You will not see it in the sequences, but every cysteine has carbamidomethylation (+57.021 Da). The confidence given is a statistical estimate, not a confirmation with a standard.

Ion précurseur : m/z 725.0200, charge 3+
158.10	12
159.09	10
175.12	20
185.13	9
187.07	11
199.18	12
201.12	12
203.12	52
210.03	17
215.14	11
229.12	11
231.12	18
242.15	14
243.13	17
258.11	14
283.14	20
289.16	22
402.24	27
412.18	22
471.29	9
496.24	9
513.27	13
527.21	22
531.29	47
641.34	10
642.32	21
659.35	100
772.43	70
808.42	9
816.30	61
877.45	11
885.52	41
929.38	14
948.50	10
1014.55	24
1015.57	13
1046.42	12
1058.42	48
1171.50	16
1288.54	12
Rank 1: MVPGQEDSSDLELLQELNR
Confidence: 0.99
Alternative assignments: none
Theoretical neutral mass: 2172.0369 Da
Precursor mass error: +0.6 ppm
Bonds covered: 8 of 18
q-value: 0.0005
Source protein: TOM1-like protein 2 (TOM1L2, Q6ZVM7)
Species: Homo sapiens
Observed mass: 2172.038 Da
Labelled peaks:
158.10	12 [?]
159.09	10 [?]
175.12	20 [y1]
185.13	9 [?]
187.07	11 [?]
199.18	12 [?]
201.12	12 [int(DL-CO)]
203.12	52 [a2]
210.03	17 [?]
215.14	11 [int(LE-CO)]
229.12	11 [int(DL)]
231.12	18 [b2]
242.15	14 [int(LQ)]
243.13	17 [int(LE)]
258.11	14 [int(QE)]
283.14	20 [int(PGQ)]
289.16	22 [y2]
402.24	27 [y3]
412.18	22 [int(PGQE)]
471.29	9 [?]
496.24	9 [?]
513.27	13 [?]
527.21	22 [int(PGQED)]
531.29	47 [y4]
641.34	10 [?]
642.32	21 [y5-NH3]
659.35	100 [y5]
772.43	70 [y6]
808.42	9 [?]
816.30	61 [?]
877.45	11 [?]
885.52	41 [y7]
929.38	14 [?]
948.50	10 [?]
1014.55	24 [?]
1015.57	13 [?]
1046.42	12 [?]
1058.42	48 [?]
1171.50	16 [?]
1288.54	12 [b12]

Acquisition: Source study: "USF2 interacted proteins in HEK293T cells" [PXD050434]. Sample: Homo sapiens. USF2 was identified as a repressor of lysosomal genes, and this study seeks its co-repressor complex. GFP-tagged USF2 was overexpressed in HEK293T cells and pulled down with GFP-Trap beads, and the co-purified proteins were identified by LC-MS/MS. Sample conditions: strain: HEK293T; material: cells; genotype: overexpression of GFP-USF2; treatment: GFP-Trap pull-down (bait GFP-USF2); extract: GFP-Trap eluate. The digestion used trypsin. Fragmentation: HCD; instrument: Orbitrap Exploris 240.